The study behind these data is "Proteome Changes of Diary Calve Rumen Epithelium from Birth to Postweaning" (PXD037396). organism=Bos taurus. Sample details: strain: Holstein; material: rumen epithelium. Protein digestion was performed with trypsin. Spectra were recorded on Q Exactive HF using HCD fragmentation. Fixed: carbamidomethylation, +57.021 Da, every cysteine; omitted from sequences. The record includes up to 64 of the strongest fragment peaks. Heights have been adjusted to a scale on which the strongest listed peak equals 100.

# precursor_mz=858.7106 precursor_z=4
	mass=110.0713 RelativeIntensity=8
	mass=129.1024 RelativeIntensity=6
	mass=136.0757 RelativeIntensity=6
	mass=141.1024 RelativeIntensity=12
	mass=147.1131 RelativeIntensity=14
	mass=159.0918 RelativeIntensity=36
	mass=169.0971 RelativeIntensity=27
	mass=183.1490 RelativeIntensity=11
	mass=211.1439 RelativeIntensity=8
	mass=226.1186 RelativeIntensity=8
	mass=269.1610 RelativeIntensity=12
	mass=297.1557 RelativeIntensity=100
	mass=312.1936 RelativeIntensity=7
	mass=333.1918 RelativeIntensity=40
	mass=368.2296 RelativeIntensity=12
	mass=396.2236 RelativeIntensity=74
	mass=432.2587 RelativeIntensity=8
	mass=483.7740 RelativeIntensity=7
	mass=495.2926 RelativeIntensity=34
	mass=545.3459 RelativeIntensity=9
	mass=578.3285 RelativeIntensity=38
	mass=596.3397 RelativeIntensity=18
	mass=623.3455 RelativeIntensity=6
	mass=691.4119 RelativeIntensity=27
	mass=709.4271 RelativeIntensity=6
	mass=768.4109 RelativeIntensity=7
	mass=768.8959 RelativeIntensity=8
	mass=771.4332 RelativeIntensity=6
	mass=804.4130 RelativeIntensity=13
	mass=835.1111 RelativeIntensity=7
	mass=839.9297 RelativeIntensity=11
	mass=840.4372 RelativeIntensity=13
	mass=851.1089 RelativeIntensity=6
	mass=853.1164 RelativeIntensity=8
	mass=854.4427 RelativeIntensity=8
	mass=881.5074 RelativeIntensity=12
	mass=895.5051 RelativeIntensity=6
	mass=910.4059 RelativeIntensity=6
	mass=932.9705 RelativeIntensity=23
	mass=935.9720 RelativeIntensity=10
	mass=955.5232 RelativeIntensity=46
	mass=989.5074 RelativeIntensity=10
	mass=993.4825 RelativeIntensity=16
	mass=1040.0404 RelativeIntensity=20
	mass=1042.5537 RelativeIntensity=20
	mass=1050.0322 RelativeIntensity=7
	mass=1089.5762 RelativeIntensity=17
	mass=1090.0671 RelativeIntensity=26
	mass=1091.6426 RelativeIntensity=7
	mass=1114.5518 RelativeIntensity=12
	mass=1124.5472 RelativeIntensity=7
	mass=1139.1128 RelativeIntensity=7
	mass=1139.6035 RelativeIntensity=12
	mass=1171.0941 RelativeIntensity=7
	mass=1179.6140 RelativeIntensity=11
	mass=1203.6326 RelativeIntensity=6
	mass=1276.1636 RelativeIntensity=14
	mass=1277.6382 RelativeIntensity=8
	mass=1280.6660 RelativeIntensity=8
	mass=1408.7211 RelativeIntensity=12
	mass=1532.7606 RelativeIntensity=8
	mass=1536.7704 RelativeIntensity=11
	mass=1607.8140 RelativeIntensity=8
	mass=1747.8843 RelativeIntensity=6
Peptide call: IPTLLNTQPLLELDYTATDRHPQALEAAQAK (confidence 90%)
Mods: none
Chemical formula: C152H247N41O49
Calculated mass: 3430.8096 Da
Precursor mass error: +1.1 ppm
Backbone bonds with an ion: 12 of 30
Organism: Bos taurus
Neutral mass: 3430.813 Da
Residues the ladder does not order: I1-P2, L4-Q8, P9-L10, T16-H21, Q23-A30
Explained peaks:
- 993.4825: y18++
- 1276.1636: y23++
- 147.1131: y1
- 1114.5518: y20++
- 881.5074: b8
- 183.1490: a2
- 935.9720: y17++
- 854.4427: y16++
- 211.1439: b2
- 110.0713: imm(H)
- 1050.0322: y19++
- 835.1111: b22+++
- 1171.0941: y21++
- 1091.6426: b10
- 312.1936: b3
- 1203.6326: b21++
- 851.1089: y23+++
- 136.0757: imm(Y)
- 129.1024: y1-H2O